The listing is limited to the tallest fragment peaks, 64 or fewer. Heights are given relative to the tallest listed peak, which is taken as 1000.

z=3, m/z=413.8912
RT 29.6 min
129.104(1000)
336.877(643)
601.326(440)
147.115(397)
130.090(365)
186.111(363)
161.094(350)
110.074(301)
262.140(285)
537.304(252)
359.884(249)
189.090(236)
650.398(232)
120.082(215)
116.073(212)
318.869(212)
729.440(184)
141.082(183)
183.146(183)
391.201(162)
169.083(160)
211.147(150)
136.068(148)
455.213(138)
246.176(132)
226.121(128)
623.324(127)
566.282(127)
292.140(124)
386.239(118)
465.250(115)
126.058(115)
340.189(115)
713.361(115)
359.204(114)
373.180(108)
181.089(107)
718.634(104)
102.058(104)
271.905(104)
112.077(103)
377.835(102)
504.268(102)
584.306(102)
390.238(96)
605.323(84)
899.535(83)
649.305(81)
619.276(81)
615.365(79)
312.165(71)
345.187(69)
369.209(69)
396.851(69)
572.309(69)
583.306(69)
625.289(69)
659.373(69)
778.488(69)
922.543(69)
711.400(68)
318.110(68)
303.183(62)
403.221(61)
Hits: {"TSESGKLFGSVK": "99%"}
PTMs: none; Elemental formula: C54H90N14O19; Calculated monoisotopic mass: 1238.6507 Da; Precursor error: +0.9 ppm; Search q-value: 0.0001; Protein match: Large ribosomal subunit protein bL9 (rplI, Q8NLG1); Position in protein: 84-95; Taxon: Corynebacterium glutamicum; Residues the ladder does not order: T1-S2, S4-G5, G9-V11
Fragment annotation: imm. F at 120.08 | y1-H2O at 129.10 | y1 at 147.12 | a2 at 161.09 | b2 at 189.09 | y4 at 390.24 | y5 at 537.30 | y6 at 650.40 | y7 at 778.49 | y9 at 922.54

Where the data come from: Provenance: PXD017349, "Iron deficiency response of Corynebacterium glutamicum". The sample is from Corynebacterium glutamicum ATCC 13032. Sample conditions: strain: ATCC 13032; genotype: wild type; material: cells; medium: glucose minimal medium; time: late exponential phase; treatment: regular iron; dose: 36 µM iron. Protease: trypsin. Spectrometer: TripleTOF 6600.